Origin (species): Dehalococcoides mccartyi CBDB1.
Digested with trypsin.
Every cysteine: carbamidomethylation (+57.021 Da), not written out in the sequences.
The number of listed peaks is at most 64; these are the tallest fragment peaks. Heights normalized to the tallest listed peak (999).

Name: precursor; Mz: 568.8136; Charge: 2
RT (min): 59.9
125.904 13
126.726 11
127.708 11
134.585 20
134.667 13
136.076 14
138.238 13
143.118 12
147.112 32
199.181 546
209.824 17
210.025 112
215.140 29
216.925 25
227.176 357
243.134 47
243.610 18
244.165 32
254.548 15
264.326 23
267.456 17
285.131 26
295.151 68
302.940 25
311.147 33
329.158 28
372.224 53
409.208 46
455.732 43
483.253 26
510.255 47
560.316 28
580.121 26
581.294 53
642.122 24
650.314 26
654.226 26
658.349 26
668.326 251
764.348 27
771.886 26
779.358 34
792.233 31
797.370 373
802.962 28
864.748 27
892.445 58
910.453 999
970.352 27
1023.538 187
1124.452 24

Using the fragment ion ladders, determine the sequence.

The precursor sits at m/z 568.8136 with charge 2+, so the neutral mass is 1135.613 Da.

Reading from the C-terminal end, the y series starts at water plus a proton (19.018):
y1 147.112: +128.094 = K
y3 409.208: +262.096 = a gap consistent with D + F, or M + M
y4 510.255: +101.047 = T
y5 581.294: +71.039 = A
y6 668.326: +87.032 = S
y7 797.370: +129.044 = E
y8 910.453: +113.083 = L/I
y9 1023.538: +113.085 = L/I
From the last y ion to the whole peptide (MH+): 113.08 = L/I

The steps fix LLLESAT[262.096]K, where a mass stands for residues that they leave open. L is written for L/I.

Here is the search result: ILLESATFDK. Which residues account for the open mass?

262.096: FD, 262.095 by calculation
The whole peptide comes to 1135.612 Da, against 1135.613 measured.

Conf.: 0.99
Identified fragments: y1 at 147.112 | a2 at 199.181 | internal LE-28 at 215.140 | b2 at 227.176 | internal LE at 243.134 | y3 at 409.208 | y8(2+) at 455.732 | y4 at 510.255 | y5 at 581.294 | y6-18 at 650.314 | y6 at 668.326 | y7-18 at 779.358 | y7 at 797.370 | y8-18 at 892.445 | y8 at 910.453 | y9 at 1023.538